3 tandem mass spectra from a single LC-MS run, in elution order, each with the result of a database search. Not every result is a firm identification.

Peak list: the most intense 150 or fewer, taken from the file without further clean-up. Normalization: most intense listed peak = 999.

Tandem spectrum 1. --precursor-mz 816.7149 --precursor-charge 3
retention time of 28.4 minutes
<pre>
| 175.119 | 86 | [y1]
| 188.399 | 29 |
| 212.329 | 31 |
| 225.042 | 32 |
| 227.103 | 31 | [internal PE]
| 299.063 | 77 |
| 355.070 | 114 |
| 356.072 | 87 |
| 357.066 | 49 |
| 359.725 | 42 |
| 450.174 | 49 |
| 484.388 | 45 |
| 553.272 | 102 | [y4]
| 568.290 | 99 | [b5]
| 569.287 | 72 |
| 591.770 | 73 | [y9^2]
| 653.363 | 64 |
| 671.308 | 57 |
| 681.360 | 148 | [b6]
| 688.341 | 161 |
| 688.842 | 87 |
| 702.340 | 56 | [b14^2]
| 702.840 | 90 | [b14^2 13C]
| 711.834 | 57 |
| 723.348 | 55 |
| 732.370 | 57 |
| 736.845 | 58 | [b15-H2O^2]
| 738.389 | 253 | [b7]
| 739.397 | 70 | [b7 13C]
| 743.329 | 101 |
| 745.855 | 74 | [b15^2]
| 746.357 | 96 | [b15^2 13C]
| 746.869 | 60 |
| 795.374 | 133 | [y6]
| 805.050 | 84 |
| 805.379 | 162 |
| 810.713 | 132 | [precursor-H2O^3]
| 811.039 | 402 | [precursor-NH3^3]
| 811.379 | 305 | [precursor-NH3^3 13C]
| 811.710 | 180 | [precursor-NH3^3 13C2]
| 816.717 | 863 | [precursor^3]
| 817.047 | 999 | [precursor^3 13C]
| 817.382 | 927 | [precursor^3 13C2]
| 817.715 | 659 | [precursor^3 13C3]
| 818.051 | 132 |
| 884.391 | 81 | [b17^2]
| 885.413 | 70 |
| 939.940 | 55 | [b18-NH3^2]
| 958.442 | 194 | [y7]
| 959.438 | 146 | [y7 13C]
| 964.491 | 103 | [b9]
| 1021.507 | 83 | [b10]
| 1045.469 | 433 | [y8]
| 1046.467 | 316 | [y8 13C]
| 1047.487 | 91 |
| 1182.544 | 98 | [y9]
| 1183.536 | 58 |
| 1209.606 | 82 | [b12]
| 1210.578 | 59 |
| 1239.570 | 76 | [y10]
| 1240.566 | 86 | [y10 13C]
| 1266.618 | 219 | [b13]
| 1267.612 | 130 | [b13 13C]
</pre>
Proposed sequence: [Carbamidomethyl]-RPGAELGPEGSTGHSYNQYSQR
Probability correct: 55%
Other candidates: RPGAE[Carbamidomethyl]LGPEGSTGHSYNQYSQR - 5%
Neutral mass: 2447.123 Da

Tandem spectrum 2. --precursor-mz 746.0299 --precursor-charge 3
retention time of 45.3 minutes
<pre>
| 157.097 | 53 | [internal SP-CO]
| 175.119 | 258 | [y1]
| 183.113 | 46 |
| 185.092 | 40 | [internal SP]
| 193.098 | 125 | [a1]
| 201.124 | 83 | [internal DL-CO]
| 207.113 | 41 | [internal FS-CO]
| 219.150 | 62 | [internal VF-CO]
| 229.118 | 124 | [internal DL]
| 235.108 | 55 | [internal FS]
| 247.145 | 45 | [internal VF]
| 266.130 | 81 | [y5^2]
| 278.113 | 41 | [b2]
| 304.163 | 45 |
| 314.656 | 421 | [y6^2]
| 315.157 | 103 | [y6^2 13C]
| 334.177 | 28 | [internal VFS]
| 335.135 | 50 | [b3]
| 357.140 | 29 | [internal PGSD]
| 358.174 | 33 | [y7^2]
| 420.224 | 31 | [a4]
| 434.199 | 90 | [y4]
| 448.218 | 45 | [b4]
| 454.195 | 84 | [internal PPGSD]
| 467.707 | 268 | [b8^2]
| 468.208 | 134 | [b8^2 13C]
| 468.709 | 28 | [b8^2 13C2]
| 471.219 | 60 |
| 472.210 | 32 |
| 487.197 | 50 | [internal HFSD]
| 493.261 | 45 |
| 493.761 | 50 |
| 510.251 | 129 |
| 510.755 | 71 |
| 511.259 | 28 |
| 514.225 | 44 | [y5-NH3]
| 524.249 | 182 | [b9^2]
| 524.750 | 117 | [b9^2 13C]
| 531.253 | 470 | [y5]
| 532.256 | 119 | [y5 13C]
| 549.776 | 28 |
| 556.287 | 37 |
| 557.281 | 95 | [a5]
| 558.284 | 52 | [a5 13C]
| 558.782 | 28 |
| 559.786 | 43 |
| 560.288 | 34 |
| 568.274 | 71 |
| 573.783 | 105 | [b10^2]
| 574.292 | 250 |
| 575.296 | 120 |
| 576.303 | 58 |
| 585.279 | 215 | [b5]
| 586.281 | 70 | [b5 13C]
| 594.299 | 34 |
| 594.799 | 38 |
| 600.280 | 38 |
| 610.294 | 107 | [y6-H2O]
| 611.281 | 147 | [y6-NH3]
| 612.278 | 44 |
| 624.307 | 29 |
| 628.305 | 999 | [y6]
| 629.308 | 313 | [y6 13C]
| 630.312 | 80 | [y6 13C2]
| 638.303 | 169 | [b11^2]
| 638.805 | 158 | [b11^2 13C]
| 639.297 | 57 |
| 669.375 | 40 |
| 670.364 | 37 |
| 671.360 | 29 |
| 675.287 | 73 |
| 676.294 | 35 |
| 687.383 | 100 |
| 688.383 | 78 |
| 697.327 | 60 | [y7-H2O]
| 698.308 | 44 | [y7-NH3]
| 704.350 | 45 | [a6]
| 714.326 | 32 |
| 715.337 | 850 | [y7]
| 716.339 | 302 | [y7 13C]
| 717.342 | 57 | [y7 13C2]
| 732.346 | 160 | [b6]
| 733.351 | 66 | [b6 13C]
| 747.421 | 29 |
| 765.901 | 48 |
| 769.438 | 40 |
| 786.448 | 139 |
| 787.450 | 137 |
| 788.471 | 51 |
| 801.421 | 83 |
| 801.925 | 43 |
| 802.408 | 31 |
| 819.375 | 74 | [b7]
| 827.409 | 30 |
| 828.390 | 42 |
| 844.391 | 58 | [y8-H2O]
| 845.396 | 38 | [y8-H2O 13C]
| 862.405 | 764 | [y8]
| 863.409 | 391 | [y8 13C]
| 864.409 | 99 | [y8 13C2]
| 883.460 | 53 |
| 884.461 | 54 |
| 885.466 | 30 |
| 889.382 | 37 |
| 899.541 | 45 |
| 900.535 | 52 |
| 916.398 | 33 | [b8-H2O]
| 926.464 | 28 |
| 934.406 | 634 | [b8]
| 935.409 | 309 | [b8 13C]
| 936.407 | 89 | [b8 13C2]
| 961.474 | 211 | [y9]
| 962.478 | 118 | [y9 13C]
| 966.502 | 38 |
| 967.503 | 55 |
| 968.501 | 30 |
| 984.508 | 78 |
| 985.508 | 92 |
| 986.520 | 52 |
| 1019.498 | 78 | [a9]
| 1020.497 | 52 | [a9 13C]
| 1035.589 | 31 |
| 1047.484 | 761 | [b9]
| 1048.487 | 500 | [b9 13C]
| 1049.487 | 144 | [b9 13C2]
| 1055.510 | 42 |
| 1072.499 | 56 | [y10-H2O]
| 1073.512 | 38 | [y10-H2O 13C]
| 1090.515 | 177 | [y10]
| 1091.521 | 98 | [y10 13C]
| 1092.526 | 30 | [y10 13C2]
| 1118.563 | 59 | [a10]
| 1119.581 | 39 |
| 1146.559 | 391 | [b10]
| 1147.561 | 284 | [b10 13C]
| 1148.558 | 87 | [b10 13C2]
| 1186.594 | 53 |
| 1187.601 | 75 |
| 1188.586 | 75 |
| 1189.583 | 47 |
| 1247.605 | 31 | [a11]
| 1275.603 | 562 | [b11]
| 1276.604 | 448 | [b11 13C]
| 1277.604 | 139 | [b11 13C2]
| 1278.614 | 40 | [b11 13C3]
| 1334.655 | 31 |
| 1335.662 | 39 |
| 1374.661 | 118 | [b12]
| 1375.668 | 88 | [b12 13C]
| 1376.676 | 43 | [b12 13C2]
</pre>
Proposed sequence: [Carbamidomethyl]-YGGLHFSDLVEVFSPPGSDR
Probability correct: 70%
Other candidates: none found
Neutral mass: 2235.068 Da

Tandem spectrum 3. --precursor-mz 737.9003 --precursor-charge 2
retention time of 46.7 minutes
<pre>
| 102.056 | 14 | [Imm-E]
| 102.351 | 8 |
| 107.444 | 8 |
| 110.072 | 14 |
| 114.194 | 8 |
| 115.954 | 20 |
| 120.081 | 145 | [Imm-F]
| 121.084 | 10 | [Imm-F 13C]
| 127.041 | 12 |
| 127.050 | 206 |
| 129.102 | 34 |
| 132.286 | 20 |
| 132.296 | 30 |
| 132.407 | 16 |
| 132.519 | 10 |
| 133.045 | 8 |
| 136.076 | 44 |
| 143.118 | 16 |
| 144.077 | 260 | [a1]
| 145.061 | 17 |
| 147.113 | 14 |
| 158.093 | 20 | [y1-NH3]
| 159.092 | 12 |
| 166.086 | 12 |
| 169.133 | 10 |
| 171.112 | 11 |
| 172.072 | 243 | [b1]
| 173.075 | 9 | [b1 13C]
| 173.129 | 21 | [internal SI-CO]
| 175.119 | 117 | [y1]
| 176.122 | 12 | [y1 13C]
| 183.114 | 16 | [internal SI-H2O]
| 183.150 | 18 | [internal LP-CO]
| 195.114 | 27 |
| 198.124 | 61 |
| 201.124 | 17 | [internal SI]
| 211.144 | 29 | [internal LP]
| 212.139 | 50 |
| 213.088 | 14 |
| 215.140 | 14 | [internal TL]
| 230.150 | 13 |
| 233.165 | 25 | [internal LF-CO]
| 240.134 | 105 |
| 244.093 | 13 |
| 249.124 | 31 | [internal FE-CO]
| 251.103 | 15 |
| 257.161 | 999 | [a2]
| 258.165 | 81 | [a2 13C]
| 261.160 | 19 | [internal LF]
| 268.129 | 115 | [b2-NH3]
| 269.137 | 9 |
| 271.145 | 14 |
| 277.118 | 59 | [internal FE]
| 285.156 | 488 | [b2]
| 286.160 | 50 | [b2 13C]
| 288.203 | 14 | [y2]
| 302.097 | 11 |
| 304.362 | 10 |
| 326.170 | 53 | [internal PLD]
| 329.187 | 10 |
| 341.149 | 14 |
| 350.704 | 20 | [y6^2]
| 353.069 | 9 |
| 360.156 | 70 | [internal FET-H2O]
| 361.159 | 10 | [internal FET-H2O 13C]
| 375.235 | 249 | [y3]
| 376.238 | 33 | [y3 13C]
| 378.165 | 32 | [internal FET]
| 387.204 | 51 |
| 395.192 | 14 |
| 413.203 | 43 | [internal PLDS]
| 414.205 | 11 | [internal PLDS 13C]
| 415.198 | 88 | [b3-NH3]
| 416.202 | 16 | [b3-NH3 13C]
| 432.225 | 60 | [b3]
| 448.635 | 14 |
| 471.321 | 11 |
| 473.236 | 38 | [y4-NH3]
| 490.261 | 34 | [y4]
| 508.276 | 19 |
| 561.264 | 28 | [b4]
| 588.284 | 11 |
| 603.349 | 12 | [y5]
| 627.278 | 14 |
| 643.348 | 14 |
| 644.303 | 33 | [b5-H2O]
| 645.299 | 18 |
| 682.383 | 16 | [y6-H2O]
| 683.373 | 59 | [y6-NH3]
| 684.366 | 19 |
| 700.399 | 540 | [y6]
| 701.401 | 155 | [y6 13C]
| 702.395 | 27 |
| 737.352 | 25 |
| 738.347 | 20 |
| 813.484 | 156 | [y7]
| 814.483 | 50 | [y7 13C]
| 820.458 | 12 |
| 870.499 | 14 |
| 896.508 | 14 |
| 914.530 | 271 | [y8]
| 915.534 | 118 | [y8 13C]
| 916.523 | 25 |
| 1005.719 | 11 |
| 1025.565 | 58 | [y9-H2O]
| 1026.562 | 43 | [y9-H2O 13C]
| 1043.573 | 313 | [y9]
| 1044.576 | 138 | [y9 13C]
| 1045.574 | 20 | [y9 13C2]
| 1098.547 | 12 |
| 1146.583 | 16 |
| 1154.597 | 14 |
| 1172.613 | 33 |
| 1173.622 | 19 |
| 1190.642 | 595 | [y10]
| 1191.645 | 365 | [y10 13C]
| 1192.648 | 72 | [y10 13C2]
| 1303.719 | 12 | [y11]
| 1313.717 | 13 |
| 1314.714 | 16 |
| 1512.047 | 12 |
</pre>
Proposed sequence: [Carbamidomethyl]-NLFETLPLDSIR
Probability correct: 85%
Other candidates: none found
Bonds covered: 11 of 11
Taxon: Sus scrofa
Neutral mass: 1473.786 Da

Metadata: Sampled organism(s): Sus scrofa domesticus. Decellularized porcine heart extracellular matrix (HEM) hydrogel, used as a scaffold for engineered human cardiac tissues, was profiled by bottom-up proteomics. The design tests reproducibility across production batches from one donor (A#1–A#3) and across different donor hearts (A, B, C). Recorded for this sample: material: decellularized heart extracellular matrix hydrogel. Enzyme: trypsin. Setup: Q Exactive HF, HCD.